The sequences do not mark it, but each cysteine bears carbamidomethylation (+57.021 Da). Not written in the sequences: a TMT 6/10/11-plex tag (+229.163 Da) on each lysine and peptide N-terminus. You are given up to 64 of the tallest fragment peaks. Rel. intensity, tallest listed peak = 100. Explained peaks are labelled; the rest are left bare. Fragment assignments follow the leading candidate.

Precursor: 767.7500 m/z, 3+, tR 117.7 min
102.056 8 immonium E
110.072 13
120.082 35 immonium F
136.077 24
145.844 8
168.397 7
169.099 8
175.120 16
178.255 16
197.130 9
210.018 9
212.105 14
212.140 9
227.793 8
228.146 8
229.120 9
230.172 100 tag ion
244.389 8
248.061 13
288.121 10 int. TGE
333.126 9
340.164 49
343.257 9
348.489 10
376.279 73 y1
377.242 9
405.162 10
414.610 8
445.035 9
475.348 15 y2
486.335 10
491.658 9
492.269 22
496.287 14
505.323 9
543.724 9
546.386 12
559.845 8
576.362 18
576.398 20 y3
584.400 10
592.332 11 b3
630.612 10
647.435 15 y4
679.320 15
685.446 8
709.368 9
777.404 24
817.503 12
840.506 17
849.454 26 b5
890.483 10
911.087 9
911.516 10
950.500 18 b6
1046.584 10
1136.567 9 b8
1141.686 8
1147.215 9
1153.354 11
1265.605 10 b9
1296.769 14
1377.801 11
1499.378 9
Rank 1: QFSWATGEEEFLATVK
Probability correct: 0.98
Not ruled out: none in contention
Formula: C101[13C]8H163N21[15N]2O31; Calculated mass: 2300.2094 Da; Bonds covered: 9 of 15; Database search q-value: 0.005; Species: Desulfitobacterium hafniense

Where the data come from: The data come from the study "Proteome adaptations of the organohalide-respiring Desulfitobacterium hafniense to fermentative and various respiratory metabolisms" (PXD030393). The sample under study is from Desulfitobacterium hafniense DCB-2. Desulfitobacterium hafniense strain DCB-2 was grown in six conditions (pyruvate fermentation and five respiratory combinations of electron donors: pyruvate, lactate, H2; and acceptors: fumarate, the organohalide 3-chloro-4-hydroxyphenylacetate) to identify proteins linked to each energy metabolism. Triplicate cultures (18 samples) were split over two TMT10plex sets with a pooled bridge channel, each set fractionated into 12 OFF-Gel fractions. Recorded for this sample: strain: DCB-2; material: cells; extract: OFF-Gel peptide fraction; fraction: 01. The proteins were cleaved with trypsin. The spectra come from Orbitrap Fusion Lumos, and fragmentation was by HCD.